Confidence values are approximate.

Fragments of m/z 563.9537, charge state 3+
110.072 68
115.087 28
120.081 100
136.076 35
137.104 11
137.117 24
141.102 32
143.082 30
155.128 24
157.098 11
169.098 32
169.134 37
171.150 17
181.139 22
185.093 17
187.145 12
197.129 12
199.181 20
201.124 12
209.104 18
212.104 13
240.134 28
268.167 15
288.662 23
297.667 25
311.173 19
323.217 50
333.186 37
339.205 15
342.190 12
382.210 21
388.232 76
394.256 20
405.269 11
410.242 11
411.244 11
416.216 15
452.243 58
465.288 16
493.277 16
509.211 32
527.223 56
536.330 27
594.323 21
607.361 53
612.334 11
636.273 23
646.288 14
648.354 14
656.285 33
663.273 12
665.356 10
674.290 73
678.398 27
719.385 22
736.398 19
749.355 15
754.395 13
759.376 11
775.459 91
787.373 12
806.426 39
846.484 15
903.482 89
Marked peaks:
155.128  y1+ +K(+8.01)
405.269  y3+ +HL
648.354  y5+ +NE
719.385  y6+ +A
806.426  y7+ +S
903.482  y8+ +P
452.243  y8++
209.104  b2+ +HA
527.223  b6+
674.290  b7+ +F
787.373  b8+ +L
137.117  y1-H2O+
509.211  b6-H2O+
656.285  b7-H2O+
759.376  a8+
636.273  int(PSANEH)
110.072  immonium H
120.081  immonium F
Candidates: {"HASSGSFLPSANEHLK(+8.01)": 0.99}
Mods: a heavy SILAC label on K16
Calculated mass: 1688.8362 Da
Precursor mass error: +1.8 ppm
Explained intensity: 40%
Source protein: Glutaredoxin-3 (GLRX3, O76003)
Protein positions: 115-130
Observed mass: 1688.839 Da
Order not shown by the fragments: H1-A2, S3-S6, N12-E13, H14-L15

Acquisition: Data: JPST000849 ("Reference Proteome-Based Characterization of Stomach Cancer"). In terms of species, the sample is from Homo sapiens. Sample conditions: strain: SNU-16; material: cells; health: stomach cancer; fraction: fraction 6. Cleavage enzyme: trypsin. Instrument used: Q Exactive. Fragmentation used: HCD.